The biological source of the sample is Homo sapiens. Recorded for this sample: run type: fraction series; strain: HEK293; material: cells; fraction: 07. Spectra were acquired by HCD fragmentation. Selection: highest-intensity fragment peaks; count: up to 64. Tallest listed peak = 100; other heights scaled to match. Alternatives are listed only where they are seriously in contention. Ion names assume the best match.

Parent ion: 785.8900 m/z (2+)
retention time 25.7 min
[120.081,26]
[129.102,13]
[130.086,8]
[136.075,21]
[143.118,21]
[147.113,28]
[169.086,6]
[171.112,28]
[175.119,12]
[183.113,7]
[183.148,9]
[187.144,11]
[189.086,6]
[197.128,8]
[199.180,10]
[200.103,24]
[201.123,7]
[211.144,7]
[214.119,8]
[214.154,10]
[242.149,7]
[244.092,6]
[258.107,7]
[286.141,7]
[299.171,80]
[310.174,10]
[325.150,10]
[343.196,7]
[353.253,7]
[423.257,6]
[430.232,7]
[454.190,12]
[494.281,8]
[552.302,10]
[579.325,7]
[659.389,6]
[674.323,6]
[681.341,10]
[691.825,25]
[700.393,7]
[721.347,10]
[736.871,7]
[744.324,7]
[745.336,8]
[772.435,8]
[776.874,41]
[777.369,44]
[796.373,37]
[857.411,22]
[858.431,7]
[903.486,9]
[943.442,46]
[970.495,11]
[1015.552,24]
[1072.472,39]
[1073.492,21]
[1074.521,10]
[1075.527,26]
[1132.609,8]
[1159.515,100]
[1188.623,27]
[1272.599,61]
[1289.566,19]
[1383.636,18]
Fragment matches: y1+ 147.11; y2+ 310.17; y3+ 423.26; y4+ 552.30; y5+ 681.34; y6+ 796.37; y7+ 943.44; y8+ 1072.47; y9+ 1159.52; y10+ 1272.60; b2+ 171.11; b3+ 299.17; y1-H2O+ 129.10; y1-NH3+ 130.09; y11-NH3+ 1383.64; y11-H2O++ 691.83; a2+ 143.12; parent-H2O++ 776.87; parent-NH3++ 777.37; int LS-H2O 183.11; int AQ 200.10; int LS 201.12; int QL-CO 214.15; int QL 242.15; immonium F 120.08; immonium Y 136.08
Call: VAQLSQ[Deamidated]FDEELYK
Confidence in the match: confident, 99%
Molecular formula: C71H107N15O25; Calculated monoisotopic mass: 1569.7563 Da; Error: +5.8 ppm; Bond coverage: 11 of 12; From protein: Serine--tRNA ligase, cytoplasmic (SARS1, P49591); Precursor neutral mass: 1569.765 Da